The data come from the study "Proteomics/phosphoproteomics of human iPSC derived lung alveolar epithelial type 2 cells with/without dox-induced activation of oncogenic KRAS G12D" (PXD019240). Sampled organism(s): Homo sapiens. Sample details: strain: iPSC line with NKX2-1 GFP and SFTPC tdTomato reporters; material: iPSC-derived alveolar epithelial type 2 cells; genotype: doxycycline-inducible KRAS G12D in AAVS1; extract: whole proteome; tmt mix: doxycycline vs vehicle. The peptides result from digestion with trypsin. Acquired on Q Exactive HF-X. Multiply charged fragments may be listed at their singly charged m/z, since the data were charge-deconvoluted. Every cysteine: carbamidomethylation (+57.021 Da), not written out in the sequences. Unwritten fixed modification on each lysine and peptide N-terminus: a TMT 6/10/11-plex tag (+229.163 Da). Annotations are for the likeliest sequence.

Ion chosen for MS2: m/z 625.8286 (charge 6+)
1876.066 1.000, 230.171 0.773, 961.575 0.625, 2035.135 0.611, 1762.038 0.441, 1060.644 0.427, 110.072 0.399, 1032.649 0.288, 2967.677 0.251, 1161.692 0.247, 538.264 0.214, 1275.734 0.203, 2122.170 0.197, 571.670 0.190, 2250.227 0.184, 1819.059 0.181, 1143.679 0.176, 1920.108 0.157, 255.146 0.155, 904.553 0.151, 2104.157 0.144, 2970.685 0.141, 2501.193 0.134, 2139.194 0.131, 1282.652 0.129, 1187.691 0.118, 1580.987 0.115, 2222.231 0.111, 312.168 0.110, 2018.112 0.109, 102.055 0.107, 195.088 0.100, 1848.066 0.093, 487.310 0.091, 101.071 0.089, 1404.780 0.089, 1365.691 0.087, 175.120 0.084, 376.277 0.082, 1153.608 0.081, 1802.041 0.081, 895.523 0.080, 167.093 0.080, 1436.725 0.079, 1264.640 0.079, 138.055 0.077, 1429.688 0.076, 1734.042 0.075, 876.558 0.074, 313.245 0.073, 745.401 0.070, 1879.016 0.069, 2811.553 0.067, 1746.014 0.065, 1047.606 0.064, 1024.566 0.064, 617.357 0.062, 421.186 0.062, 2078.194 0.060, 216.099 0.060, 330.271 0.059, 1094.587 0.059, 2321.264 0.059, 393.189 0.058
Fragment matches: imm Q 101.071, imm E 102.055, imm H 110.072, internal GH-CO 167.093, internal GH 195.088, internal TN 216.099, cleaved tag 230.171, y2 255.146, y3 312.168, internal PEGH 421.186, internal EK 487.310, y5 538.264, a4 876.558, y6 895.523, b4 904.553, b5 961.575, y7 1024.566, a6 1032.649, b6 1060.644, b7-H2O 1143.679, y8 1153.608, b7 1161.692, y9-H2O 1264.640, b8 1275.734, y9 1282.652, y10-CH4SO 1365.691, b9 1404.780, y10 1429.688, y11-CH4SO 1436.725, a10 1734.042, b10 1762.038, b11-NH3 1802.041, b11 1819.059, b12 1920.108, b13-NH3 2018.112, b13 2035.135, b14-H2O 2104.157, b14 2122.170, a15 2222.231, b15 2250.227, b16 2321.264
Ranking:
1. KTSEGVTNEKGTDSQAM(+15.99)EEEKPEGHV, firm, 99%
Molecular formula: C146[13C]16H265N37[15N]4O57S | Protein match: Peptidyl-prolyl cis-trans isomerase FKBP5 (FKBP5, Q13451) | Precursor neutral mass: 3748.928 Da | Order not shown by the fragments: K1-E4, P22-E23, H25-V26